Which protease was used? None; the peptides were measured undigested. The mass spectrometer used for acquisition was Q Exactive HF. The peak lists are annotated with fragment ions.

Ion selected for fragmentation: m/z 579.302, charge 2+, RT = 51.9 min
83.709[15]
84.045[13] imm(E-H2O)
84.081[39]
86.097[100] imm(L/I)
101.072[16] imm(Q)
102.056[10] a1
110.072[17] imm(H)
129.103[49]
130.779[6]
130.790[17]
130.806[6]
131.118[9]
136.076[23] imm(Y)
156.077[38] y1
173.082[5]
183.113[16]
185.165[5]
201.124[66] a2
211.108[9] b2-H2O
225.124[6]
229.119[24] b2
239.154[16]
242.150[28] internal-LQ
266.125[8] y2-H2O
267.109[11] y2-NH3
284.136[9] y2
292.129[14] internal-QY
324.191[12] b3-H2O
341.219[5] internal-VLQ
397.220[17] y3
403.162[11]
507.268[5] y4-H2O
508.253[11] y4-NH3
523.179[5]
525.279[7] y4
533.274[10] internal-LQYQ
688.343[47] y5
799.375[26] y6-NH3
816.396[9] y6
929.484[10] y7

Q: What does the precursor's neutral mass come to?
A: Multiplying (m/z − 1.00728) by 2 gives a neutral mass of 1156.589 Da.

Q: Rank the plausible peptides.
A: EVLQYQLQH
Est. probability: 99%
Close rivals: none